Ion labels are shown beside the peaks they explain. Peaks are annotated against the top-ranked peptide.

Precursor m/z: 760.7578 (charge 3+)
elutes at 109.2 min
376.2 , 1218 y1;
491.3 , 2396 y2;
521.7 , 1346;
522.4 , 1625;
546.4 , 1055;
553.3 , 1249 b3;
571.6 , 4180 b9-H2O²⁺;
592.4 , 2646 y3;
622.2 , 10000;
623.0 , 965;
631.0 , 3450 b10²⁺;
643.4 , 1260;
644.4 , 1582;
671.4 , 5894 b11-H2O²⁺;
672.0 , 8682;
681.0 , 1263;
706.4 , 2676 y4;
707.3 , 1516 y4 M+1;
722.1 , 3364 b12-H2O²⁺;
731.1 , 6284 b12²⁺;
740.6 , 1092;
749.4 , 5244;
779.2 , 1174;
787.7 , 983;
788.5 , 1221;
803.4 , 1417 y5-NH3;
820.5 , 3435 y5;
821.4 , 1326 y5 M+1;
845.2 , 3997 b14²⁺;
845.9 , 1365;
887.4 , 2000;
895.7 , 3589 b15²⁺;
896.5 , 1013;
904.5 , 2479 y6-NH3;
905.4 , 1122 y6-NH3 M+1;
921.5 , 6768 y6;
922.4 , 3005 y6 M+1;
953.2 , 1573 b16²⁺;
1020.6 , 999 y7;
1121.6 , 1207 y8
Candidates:
#1 (tmt)-HGEPIPVTVTVTNNTDK(tmt) (99%)
Elemental formula: C94[13C]8H168N24[15N]2O32
Calculated monoisotopic mass: 2279.2527 Da
Precursor mass error: -0.5 ppm
Bonds covered: 9 of 16
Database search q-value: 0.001
From protein: S-arrestin (Sag, P20443)
Location: 217-233
Protein's organism: Mus musculus
Precursor neutral mass: 2279.252 Da
Specificity: one end was not made by the enzyme
Order not fixed by the main ion series: H1-E3, P4-V9

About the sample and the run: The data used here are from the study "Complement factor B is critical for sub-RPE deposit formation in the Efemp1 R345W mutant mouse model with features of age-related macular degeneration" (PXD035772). The biological source of the sample is Mus musculus. The protease here was trypsin. Spectra were acquired by CID fragmentation; the instrument was Orbitrap Fusion Lumos. The fragment scans are low resolution (about ±0.5 m/z).